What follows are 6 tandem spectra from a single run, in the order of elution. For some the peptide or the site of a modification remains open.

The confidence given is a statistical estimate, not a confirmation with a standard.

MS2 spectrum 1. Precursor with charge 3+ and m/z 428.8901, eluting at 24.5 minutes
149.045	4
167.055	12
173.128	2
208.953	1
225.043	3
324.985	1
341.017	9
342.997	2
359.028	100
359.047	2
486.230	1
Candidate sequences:
1. TVLHEGSDGTIR - 60%
What each peak is:
a2+	173.128
y9++	486.230

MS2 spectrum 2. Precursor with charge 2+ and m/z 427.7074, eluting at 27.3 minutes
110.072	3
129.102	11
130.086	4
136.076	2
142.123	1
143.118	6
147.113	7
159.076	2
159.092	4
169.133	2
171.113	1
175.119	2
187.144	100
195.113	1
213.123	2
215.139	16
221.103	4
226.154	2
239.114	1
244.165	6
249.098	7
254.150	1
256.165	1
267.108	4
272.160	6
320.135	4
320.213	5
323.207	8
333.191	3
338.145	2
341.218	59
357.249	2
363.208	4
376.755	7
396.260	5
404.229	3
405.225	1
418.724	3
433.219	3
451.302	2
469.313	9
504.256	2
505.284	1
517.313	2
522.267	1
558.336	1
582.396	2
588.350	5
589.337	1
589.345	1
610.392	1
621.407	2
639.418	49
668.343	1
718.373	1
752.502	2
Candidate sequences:
1. DAYVQMK - 90%
Residues the ladder does not order: D1-A2, V4-M6
What each peak is:
y1-H2O+	129.102
y1-NH3+	130.086
Y immonium	136.076
y1+	147.113
a2+	159.076
y4+	505.284
y5+	668.343
Another precursor seems to contribute: TLGIKPPK (2+), giving b2+ 215.139, y2+ 244.165, b3+ 272.160, y3+ 341.218, y4+ 469.313, y5+ 582.396, b6+ 610.392, y6+ 639.418, y7+ 752.502

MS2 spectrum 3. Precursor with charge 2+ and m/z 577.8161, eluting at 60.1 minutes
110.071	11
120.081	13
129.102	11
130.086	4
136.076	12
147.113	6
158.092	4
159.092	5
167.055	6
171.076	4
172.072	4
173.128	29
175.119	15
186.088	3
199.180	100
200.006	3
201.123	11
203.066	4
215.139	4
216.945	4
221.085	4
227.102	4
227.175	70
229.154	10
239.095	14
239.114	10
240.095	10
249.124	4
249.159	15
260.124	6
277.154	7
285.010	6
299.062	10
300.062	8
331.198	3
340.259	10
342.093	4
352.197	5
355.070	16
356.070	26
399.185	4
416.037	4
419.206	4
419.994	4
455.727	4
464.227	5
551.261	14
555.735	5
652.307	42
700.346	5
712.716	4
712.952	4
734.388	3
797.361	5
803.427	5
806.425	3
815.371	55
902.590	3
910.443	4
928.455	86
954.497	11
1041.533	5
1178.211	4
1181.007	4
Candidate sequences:
1. IILYTSSMAR - 99%
Residues the ladder does not order: S7-A9
What each peak is:
Y immonium	136.076
y1-NH3+	158.092
y1+	175.119
a2+	199.180
b2+	227.175
LY-CO internal	249.159
LY internal	277.154
b3+	340.259
y7-H2O++	399.185
y8-H2O++	455.727
y4+	464.227
y5+	551.261
y6+	652.307
y7-H2O+	797.361
y7+	815.371
y8-H2O+	910.443
y8+	928.455
y9+	1041.533

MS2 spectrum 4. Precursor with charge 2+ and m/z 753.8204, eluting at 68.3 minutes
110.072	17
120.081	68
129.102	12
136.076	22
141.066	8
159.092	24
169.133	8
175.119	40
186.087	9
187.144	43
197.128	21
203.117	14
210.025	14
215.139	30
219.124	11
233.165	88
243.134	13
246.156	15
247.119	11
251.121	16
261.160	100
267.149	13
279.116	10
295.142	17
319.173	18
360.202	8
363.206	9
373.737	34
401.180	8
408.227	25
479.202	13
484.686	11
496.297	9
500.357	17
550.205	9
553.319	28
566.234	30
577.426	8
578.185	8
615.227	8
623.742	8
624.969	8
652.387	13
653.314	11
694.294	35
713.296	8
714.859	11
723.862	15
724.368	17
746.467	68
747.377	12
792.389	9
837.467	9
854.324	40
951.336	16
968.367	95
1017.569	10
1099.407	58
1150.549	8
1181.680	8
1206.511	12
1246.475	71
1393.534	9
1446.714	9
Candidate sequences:
1. IFFMNC(cam)QSC(cam)GSR - 99%
Residues the ladder does not order: G10-S11
What each peak is:
F immonium	120.081
y1+	175.119
a2+	233.165
FM-CO internal	251.121
b2+	261.160
FF-CO internal	267.149
FM internal	279.116
FF internal	295.142
y3+	319.173
b3+	408.227
y4+	479.202
y8++	484.686
y9++	550.205
y5+	566.234
y10-NH3++	615.227
y10++	623.742
b5+	653.314
y6+	694.294
y7+	854.324
y8-NH3+	951.336
y8+	968.367
y9+	1099.407
y10+	1246.475
y11+	1393.534

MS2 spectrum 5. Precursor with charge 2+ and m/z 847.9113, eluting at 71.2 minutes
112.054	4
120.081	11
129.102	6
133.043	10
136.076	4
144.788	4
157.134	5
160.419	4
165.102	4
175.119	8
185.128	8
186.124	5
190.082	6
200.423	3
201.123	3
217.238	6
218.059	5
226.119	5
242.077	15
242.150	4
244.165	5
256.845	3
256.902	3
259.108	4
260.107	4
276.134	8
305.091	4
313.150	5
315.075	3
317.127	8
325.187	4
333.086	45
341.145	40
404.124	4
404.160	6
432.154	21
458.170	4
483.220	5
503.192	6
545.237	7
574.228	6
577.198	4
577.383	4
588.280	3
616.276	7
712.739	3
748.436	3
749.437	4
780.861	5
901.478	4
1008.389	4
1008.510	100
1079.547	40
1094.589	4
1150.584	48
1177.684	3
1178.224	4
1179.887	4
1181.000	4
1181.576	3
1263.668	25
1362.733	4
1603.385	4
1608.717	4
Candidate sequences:
1. DGC(cam)VIAAPSSFTSVQR - 90%
Residues the ladder does not order: D1-C3, P8-Q15
What each peak is:
F immonium	120.081
C(cam) immonium	133.043
IA-CO internal	157.134
y1+	175.119
IA internal	185.128
GC(cam) internal	218.059
C(cam)V internal	260.107
a3+	305.091
b3-H2O+	315.075
GC(cam)V internal	317.127
b3+	333.086
a4+	404.160
b4+	432.154
b5+	545.237
a6+	588.280
b6+	616.276
y9+	1008.510
y10+	1079.547
y11+	1150.584
y12+	1263.668
y13+	1362.733

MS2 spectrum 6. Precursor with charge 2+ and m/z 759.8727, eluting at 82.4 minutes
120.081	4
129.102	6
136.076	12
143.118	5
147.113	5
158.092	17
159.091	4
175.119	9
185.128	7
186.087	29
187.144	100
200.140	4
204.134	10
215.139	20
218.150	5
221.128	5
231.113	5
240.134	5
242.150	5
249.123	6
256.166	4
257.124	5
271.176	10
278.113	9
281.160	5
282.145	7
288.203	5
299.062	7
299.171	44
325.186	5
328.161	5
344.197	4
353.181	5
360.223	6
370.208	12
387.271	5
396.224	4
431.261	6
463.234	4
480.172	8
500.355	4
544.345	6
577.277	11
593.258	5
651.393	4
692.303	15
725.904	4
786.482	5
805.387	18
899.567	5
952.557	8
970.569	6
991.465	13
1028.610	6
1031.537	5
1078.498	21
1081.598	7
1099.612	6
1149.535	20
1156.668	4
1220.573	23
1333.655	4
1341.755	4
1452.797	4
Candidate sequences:
1. NALAASWLDNNMAK - 99%
Residues the ladder does not order: N1-A2, N11-M12
What each peak is:
y1-H2O+	129.102
y1+	147.113
a2+	158.092
W immonium	159.091
AL internal	185.128
b2+	186.087
y2-H2O+	200.140
y2+	218.150
ALA internal	256.166
a3+	271.176
b3-H2O+	281.160
b3-NH3+	282.145
b3+	299.171
b4-NH3+	353.181
b4+	370.208
y4+	463.234
y5+	577.277
y6+	692.303
y7+	805.387
y8+	991.465
y9+	1078.498
y10+	1149.535
y11+	1220.573
y12+	1333.655

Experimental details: The sample originates from Phaffia rhodozyma. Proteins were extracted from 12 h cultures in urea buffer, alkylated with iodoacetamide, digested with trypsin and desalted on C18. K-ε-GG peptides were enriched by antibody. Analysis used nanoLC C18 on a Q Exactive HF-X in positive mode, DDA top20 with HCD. Sample details: strain: CBS 6938; material: cells; time: 12 h culture; extract: K-ε-GG ubiquitin remnant peptide enrichment. Enzymatic digestion was performed using trypsin. Peptides were fragmented with HCD and the spectra were recorded on Q Exactive HF-X.